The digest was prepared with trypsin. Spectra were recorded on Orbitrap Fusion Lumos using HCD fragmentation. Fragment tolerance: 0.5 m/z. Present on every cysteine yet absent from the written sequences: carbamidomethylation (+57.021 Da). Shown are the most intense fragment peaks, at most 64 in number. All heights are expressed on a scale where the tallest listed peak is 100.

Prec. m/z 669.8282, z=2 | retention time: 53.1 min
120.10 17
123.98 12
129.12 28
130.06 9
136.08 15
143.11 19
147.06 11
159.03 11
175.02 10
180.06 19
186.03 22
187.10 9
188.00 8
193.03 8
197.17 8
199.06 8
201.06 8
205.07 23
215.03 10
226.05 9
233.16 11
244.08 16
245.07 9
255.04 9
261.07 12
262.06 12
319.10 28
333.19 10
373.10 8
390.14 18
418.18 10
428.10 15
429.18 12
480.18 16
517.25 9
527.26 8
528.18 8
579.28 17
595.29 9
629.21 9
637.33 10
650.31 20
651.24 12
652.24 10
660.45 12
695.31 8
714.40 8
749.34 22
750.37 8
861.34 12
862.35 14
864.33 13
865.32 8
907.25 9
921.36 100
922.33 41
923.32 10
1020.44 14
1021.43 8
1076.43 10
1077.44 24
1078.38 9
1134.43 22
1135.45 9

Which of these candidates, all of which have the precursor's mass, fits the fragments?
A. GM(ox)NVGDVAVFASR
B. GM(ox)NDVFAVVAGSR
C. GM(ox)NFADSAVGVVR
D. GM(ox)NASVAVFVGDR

A, i.e. GM(ox)NVGDVAVFASR. Tally of matched b and y ions: 15 for A, 8 for B, 7 for C and 7 for D.

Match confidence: 99%
Peak annotations: {"921.36": "y9", "922.33": "y9 isotope", "319.10": "b3", "1077.44": "b11", "205.07": "b2", "1134.43": "y11", "749.34": "y7", "650.31": "y6", "390.14": "a4", "120.10": "immonium F", "579.28": "y5", "480.18": "y4", "244.08": "y2-H2O", "1020.44": "y10", "864.33": "y8", "262.06": "y2", "418.18": "b4", "175.02": "y1", "333.19": "y3", "1078.38": "b11 isotope", "1135.45": "y11 isotope", "865.32": "y8 isotope", "750.37": "y7 isotope", "1021.43": "y10 isotope"}